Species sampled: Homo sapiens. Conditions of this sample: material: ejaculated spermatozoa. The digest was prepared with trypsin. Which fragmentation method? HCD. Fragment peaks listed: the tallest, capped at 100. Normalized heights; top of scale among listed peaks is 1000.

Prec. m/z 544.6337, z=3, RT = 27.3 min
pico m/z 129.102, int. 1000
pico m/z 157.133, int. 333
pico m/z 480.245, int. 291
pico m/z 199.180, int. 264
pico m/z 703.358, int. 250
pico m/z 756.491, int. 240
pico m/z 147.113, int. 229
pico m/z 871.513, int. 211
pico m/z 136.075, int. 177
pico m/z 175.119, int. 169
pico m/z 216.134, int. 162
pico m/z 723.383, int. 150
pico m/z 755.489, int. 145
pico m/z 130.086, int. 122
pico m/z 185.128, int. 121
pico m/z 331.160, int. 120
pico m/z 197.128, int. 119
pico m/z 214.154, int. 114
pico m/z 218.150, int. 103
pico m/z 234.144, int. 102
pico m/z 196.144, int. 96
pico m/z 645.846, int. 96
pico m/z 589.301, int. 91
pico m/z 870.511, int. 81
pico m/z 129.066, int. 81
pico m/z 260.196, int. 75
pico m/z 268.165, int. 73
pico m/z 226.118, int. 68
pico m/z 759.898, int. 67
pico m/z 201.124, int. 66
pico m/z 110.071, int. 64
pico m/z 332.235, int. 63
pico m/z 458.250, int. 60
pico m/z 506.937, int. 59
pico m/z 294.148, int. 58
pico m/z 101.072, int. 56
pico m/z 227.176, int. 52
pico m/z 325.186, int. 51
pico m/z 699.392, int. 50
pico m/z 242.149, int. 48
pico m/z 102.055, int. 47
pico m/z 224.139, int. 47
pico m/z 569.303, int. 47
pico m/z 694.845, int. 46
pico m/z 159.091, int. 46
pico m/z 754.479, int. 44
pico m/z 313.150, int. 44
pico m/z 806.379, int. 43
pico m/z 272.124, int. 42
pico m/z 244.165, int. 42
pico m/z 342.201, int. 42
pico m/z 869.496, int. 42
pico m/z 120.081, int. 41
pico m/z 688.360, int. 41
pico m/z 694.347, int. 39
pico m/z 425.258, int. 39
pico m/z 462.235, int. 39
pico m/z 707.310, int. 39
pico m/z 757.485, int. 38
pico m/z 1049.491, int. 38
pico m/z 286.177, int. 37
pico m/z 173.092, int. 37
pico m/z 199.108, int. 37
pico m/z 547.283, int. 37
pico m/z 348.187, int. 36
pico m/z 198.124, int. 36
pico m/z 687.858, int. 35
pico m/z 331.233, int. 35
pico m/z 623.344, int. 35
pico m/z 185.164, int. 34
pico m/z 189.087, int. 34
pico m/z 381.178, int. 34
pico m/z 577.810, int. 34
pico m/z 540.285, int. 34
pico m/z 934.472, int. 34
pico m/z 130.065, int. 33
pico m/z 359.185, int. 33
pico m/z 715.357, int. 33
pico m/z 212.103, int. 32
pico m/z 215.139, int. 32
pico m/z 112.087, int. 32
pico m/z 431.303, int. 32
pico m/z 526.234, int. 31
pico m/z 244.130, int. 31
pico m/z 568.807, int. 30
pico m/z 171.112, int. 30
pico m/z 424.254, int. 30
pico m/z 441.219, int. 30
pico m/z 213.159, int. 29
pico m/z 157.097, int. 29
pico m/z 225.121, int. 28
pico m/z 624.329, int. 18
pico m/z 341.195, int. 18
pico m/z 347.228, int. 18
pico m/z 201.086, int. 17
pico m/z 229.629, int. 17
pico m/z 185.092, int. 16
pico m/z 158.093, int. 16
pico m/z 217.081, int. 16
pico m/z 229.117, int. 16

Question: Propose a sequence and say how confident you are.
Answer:
  IIDLKDKVC[Carbamidomethyl]AQSNK, high

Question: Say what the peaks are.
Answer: 129.10 y1-H2O | 199.18 a2 | 703.36 y12++ | 147.11 y1 | 130.09 y1-NH3 | 331.16 y3-NH3 | 645.85 y11++ | 589.30 y10++ | 759.90 y13++ | 506.94 y13+++ | 101.07 immonium Q | 227.18 b2 | 694.85 y12-NH3++ | 806.38 y7 | 342.20 b3 | 694.35 y12-H2O++ | 707.31 y6 | 1049.49 y9 | 547.28 y5 | 348.19 y3 | 934.47 y8 | 244.13 y2-NH3 | 341.20 b6-NH3++